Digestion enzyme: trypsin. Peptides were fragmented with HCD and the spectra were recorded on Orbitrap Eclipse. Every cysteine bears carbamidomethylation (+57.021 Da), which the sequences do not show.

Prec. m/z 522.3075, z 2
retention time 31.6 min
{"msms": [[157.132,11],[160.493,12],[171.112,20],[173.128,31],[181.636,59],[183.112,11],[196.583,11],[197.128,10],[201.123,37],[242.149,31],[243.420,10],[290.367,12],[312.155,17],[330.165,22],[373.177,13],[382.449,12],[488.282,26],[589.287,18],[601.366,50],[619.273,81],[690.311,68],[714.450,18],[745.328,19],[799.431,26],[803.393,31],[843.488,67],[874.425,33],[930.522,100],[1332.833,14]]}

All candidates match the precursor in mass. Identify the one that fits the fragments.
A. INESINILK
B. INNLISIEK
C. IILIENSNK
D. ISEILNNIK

Best fit: D
Matching b and y ions: 1 for A, 1 for B, 1 for C and 7 for D.

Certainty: almost certain, 99%
What each peak is: 173.13 a2, 183.11 b2-H2O, 201.12 b2, 312.16 b3-H2O, 330.17 b3, 488.28 y4, 601.37 y5, 714.45 y6, 843.49 y7, 930.52 y8